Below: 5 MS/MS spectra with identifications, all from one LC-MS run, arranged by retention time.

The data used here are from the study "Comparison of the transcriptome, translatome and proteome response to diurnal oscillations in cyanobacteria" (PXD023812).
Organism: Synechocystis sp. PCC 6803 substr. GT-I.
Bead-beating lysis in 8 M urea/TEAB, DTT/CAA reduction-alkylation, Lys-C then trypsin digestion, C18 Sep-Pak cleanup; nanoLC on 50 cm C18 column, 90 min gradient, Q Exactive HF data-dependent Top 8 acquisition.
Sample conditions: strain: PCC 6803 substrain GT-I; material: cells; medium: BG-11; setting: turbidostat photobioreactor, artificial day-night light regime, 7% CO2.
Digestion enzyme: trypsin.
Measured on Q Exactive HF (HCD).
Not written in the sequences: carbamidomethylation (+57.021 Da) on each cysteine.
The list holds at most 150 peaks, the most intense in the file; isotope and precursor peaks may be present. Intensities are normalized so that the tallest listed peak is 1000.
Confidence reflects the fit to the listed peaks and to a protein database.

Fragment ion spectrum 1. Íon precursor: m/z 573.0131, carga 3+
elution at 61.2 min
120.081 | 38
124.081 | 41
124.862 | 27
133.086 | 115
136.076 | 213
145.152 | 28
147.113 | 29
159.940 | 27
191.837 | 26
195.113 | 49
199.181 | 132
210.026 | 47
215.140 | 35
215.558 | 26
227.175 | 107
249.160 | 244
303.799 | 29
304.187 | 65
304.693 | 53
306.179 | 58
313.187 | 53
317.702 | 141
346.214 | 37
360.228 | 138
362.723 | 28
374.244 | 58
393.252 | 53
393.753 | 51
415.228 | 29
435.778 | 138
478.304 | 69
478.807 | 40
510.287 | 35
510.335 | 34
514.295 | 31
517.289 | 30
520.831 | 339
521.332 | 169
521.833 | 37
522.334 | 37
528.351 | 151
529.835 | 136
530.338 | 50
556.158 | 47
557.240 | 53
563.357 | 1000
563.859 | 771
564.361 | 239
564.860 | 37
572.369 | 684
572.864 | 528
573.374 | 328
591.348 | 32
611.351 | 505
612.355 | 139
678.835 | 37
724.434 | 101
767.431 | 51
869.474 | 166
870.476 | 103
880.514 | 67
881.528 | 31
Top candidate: ILLGSPDLALIPVGGGPK (confidence 90%)
Precursor error: -0.6 ppm | Protein match: Slr2005 protein (slr2005, P73222) | Position in protein: 161-178 | Organism: Synechocystis sp.
Annotation: {"147.11": "y1", "415.23": "y5", "514.30": "y6", "611.35": "y7", "306.18": "y7++", "724.43": "y8", "362.72": "y8++", "227.18": "b2", "880.51": "b9", "563.36": "b6-H2O", "199.18": "a2", "564.36": "b6-H2O M+1", "612.36": "y7 M+1"}

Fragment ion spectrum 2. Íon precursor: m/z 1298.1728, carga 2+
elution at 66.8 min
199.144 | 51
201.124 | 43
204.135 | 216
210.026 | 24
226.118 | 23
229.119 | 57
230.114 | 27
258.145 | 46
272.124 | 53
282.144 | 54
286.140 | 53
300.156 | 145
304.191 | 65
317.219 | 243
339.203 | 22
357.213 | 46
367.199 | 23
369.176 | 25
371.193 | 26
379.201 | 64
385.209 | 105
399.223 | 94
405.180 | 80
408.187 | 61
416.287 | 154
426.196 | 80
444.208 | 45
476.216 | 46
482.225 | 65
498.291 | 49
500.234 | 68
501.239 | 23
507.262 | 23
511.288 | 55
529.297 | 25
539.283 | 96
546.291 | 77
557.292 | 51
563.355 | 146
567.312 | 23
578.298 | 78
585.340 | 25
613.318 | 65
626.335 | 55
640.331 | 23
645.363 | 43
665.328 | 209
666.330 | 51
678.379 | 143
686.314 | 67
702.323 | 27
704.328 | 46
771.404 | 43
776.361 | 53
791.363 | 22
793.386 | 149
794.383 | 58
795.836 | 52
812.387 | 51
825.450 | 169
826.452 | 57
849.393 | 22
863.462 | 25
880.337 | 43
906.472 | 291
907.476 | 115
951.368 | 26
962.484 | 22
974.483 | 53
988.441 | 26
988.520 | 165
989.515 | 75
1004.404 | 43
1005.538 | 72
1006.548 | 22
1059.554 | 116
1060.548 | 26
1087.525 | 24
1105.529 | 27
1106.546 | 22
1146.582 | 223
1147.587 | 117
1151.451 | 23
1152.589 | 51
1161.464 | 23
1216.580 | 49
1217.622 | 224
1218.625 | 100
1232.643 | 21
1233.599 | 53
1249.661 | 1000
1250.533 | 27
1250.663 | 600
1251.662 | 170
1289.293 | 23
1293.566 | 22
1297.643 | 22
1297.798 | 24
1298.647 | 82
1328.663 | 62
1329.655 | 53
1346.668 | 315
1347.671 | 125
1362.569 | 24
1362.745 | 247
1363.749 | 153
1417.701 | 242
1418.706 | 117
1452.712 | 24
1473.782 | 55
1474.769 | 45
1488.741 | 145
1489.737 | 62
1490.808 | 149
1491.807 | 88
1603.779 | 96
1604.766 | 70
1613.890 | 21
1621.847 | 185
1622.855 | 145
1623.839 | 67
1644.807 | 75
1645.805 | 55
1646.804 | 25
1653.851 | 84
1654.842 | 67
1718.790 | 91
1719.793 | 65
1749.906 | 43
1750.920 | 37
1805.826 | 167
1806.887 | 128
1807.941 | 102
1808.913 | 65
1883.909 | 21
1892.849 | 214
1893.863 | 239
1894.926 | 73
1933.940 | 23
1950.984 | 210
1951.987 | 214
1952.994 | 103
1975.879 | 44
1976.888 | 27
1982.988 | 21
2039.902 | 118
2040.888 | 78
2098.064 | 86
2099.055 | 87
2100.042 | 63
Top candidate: VVGELFGSGQMQLPFVLQSAQTMK (confidence 99%)
Precursor error: +2.8 ppm | Protein match: Methionine synthase (metH, Q55786) | Position in protein: 681-704 | Organism: Synechocystis sp.
Annotation: {"379.20": "y3", "507.26": "y4", "578.30": "y5", "665.33": "y6", "793.39": "y7", "906.47": "y8", "1005.54": "y9", "1249.66": "y11", "1362.75": "y12", "1490.81": "y13", "1621.85": "y14", "1749.91": "y15", "1950.98": "y18", "2098.06": "y19", "199.14": "b2", "385.21": "b4", "498.29": "b5", "645.36": "b6", "974.48": "b10", "1105.53": "b11", "1233.60": "b12", "1346.67": "b13", "776.36": "y7-NH3", "988.52": "y9-NH3", "1232.64": "y11-NH3", "1473.78": "y13-NH3", "1933.94": "y18-NH3", "367.20": "b4-H2O", "771.40": "b8-H2O", "1087.53": "b11-H2O", "1216.58": "b12-NH3", "1328.66": "b13-H2O", "357.21": "a4", "230.11": "int. QT", "286.14": "int. VGE", "339.20": "int. QLP", "399.22": "int. VGEL", "585.34": "int. PFVLQ", "666.33": "y6 M+1", "794.38": "y7 M+1", "907.48": "y8 M+1", "989.52": "y9-NH3 M+1", "1006.55": "y9 M+1", "1250.66": "y11 M+1", "1251.66": "y11 M+2", "1347.67": "b13 M+1", "1363.75": "y12 M+1", "1491.81": "y13 M+1", "1622.86": "y14 M+1", "1750.92": "y15 M+1", "1951.99": "y18 M+1", "1952.99": "y18 M+2", "2099.06": "y19 M+1", "2100.04": "y19 M+2"}
Looks chimeric with: EVASGLM[+15.9949]SSDDAAEASAYFDFVIGK (2+, m/z 1298.59): y2 204.14, b2 229.12, b3 300.16, y3 317.22, y4 416.29, b5 444.21, b6 557.29, y5 563.36, y6 678.38, b7 704.33, b8 791.36, y7 825.45, y9 1059.55, y10 1146.58, y11 1217.62, y13 1417.70, y14 1488.74, y16 1718.79, y17 1805.83, y18 1892.85, y19 2039.90

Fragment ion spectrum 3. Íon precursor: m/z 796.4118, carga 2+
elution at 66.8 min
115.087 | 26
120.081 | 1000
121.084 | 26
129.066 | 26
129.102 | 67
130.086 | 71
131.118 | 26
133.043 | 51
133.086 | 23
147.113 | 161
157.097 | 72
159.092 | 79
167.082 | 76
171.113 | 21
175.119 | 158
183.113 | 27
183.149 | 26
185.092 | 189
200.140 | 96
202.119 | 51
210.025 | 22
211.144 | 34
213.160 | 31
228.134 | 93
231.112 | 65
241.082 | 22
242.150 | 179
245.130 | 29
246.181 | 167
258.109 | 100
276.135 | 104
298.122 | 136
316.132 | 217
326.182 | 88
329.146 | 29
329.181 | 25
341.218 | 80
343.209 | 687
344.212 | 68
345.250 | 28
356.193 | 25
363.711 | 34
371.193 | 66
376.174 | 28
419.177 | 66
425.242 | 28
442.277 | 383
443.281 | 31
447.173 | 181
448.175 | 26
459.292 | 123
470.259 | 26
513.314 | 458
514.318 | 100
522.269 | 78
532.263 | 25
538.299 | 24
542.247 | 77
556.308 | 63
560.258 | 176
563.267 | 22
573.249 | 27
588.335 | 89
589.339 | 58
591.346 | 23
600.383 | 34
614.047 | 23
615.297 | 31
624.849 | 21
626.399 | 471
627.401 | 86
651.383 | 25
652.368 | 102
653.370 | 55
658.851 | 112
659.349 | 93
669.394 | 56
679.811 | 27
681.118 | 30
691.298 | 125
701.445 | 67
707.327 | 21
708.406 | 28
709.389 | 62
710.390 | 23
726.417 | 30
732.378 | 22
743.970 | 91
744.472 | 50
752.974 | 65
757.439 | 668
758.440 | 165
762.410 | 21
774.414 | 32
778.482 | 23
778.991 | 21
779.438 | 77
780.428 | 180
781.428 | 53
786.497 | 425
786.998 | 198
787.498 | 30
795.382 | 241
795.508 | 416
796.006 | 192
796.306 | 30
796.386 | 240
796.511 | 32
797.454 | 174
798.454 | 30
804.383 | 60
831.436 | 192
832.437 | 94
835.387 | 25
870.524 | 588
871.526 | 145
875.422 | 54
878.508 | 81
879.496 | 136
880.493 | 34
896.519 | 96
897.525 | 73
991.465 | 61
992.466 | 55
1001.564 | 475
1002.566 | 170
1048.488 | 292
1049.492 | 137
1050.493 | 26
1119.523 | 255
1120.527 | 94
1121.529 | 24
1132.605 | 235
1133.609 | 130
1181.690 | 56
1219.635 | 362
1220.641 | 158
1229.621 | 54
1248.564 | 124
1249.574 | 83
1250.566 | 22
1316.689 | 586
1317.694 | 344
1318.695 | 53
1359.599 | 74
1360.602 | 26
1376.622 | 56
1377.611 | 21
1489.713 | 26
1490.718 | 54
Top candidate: GAFPSMMLMLAVPAR (confidence 99%)
Precursor error: +0.4 ppm | Protein match: Histidinol dehydrogenase (hisD, P73058) | Position in protein: 136-150 | Organism: Synechocystis sp.
Annotation: {"175.12": "y1", "343.21": "y3", "442.28": "y4", "513.31": "y5", "626.40": "y6", "757.44": "y7", "870.52": "y8", "1001.56": "y9", "1132.61": "y10", "1219.64": "y11", "1316.69": "y12", "658.85": "y12++", "732.38": "y13++", "129.07": "b2", "276.14": "b3", "835.39": "b8", "326.18": "y3-NH3", "573.25": "b6-H2O", "157.10": "int. PS-CO", "167.08": "int. PS-H2O", "171.11": "int. AV", "185.09": "int. PS", "245.13": "int. FP", "298.12": "int. PSM-H2O", "316.13": "int. PSM", "376.17": "int. MML", "447.17": "int. PSMM", "560.26": "int. PSMML", "691.30": "int. PSMMLM", "120.08": "Imm-F", "121.08": "Imm-F M+1", "344.21": "y3 M+1", "443.28": "y4 M+1", "448.18": "int. PSMM M+1", "514.32": "y5 M+1", "627.40": "y6 M+1", "659.35": "y12++ M+1", "758.44": "y7 M+1", "871.53": "y8 M+1", "1002.57": "y9 M+1", "1133.61": "y10 M+1", "1220.64": "y11 M+1", "1317.69": "y12 M+1", "1318.70": "y12 M+2"}
Looks chimeric with: QVLTNLGAVLQEAGCGWENVVK (3+, m/z 795.75): y1 147.11, b2 228.13, y2 246.18, b3 341.22, y3 345.25, y4 459.29, b5 556.31, y5 588.34, b6 669.39, b7 726.42, y6 774.41, b8 797.45, y7 831.44, b9 896.52, y8 991.47, y9 1048.49, y10 1119.52, y11 1248.56, y12 1376.62, y13 1489.71

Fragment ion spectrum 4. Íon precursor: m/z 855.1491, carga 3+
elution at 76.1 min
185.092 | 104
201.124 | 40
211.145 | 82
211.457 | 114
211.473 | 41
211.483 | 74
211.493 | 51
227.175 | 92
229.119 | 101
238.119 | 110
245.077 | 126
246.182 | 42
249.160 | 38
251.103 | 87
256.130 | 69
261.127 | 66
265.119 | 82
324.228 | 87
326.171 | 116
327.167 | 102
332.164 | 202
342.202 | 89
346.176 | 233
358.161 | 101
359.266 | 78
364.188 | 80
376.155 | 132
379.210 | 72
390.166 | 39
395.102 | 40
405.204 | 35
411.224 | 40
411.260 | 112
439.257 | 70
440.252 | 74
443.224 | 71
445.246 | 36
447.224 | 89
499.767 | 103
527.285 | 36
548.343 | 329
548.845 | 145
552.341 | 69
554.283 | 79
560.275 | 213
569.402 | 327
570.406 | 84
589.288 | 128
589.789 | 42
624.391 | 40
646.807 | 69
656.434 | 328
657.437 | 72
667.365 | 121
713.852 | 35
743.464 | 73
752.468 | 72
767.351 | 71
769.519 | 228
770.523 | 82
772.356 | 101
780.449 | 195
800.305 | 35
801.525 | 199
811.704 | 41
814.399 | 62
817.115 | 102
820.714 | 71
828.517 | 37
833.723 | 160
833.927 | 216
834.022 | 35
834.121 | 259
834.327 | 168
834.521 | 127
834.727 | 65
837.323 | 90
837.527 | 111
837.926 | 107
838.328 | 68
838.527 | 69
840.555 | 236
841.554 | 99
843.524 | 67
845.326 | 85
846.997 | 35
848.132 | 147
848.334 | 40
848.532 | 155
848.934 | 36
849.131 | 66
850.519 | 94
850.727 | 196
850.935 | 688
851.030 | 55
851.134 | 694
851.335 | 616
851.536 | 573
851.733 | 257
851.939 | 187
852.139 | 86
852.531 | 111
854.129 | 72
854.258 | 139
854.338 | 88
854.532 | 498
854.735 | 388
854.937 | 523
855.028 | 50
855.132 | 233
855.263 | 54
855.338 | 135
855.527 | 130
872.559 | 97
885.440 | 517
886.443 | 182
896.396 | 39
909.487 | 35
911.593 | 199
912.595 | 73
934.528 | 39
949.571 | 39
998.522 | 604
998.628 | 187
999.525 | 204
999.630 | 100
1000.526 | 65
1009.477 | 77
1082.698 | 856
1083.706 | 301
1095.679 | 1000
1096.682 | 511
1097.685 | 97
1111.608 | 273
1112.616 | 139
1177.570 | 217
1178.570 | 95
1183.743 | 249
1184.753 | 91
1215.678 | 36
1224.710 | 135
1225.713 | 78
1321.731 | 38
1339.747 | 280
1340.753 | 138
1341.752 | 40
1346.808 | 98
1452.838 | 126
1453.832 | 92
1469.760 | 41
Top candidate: ALM[+15.9949]LDPDLLLLDEPSAALSPILVK (confidence 99%)
Precursor error: +1.0 ppm | Protein match: High-affinity branched-chain amino acid transport ATP-binding protein BraG (livF, P73650) | Position in protein: 150-173 | Organism: Synechocystis sp.
Annotation: {"246.18": "y2", "359.27": "y3", "569.40": "y5", "656.43": "y6", "769.52": "y7", "840.56": "y8", "911.59": "y9", "998.63": "y10", "1095.68": "y11", "548.34": "y11++", "1339.75": "y13", "1452.84": "y14", "332.16": "b3", "445.25": "b4", "560.28": "b5", "772.36": "b7", "885.44": "b8", "998.52": "b9", "1111.61": "b10", "934.53": "b9-CH4SO", "238.12": "int. PSA-H2O", "256.13": "int. PSA", "324.23": "int. PIL", "326.17": "int. LDP", "327.17": "int. PSAA", "342.20": "int. DLL", "358.16": "int. LDE", "376.16": "int. M[+15.9949]LD", "411.26": "int. LSPI", "439.26": "int. PDLL", "440.25": "int. PSAAL", "527.29": "int. PSAALS", "552.34": "int. PDLLL", "548.85": "y11++ M+1", "570.41": "y5 M+1", "657.44": "y6 M+1", "770.52": "y7 M+1", "841.55": "y8 M+1", "886.44": "b8 M+1", "912.60": "y9 M+1", "999.53": "b9 M+1", "999.63": "y10 M+1", "1000.53": "b9 M+2", "1096.68": "y11 M+1", "1097.69": "y11 M+2", "1112.62": "b10 M+1", "1340.75": "y13 M+1", "1341.75": "y13 M+2", "1453.83": "y14 M+1"}
Looks chimeric with: YSIYTPLAPLLFLAK (2+, m/z 855.50): b2 251.10, b3 364.19, y7 801.53, y8 872.56, y10 1082.70, y11 1183.74, y12 1346.81

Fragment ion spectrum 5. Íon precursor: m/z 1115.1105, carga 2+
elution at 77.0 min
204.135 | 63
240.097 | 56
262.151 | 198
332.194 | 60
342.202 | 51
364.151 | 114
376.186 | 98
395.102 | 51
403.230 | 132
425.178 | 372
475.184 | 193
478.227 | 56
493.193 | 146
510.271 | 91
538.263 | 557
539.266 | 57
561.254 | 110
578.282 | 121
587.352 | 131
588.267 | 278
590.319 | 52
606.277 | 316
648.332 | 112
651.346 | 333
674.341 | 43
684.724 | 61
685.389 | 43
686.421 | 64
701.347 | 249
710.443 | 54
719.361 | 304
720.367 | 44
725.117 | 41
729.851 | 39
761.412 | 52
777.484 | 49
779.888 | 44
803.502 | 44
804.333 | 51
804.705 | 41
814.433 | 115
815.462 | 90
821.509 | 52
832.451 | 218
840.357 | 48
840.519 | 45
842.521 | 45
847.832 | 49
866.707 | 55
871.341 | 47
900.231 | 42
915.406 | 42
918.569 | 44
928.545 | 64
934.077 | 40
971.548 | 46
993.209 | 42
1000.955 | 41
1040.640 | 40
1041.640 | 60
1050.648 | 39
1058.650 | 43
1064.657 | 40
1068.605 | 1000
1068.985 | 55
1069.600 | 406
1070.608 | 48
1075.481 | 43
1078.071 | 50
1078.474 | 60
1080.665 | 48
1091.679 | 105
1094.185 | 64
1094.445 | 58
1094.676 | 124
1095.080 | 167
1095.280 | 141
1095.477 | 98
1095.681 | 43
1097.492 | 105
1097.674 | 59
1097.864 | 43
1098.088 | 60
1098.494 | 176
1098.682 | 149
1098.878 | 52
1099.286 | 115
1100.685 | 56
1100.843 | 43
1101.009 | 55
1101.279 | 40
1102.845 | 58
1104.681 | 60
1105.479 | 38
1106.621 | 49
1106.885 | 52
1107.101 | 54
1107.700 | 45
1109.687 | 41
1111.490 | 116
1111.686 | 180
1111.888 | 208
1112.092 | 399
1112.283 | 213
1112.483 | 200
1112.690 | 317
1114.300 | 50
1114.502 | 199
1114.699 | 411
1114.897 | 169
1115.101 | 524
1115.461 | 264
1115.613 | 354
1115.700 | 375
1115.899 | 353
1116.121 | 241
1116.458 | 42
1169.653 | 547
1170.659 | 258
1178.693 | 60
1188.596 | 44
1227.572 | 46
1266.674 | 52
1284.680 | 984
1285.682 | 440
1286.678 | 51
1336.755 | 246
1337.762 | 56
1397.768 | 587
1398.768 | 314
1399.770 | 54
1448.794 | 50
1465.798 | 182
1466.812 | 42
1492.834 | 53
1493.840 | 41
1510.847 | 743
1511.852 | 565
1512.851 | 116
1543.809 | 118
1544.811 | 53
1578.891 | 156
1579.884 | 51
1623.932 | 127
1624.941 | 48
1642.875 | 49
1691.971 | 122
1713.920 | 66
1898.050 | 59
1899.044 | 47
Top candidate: [-17.0265]-QQGQLLLEGTHLLEVALAQGK (confidence 99%)
Precursor error: -4.5 ppm | Protein match: Uncharacterized tRNA/rRNA methyltransferase slr1673 (slr1673, P74261) | Position in protein: 33-53 | Organism: Synechocystis sp.
Annotation: {"204.14": "y2", "332.19": "y3", "403.23": "y4", "587.35": "y6", "686.42": "y7", "815.46": "y8", "928.55": "y9", "1041.64": "y10", "1178.69": "y11", "1336.76": "y13", "1465.80": "y14", "1578.89": "y15", "1691.97": "y16", "240.10": "b2", "425.18": "b4", "538.26": "b5", "651.35": "b6", "1188.60": "b11", "1543.81": "b14", "1642.88": "b15", "1713.92": "b16", "1898.05": "b18", "510.27": "a5", "342.20": "int. LEV", "539.27": "b5 M+1", "1337.76": "y13 M+1", "1466.81": "y14 M+1", "1544.81": "b14 M+1", "1579.88": "y15 M+1", "1899.04": "b18 M+1"}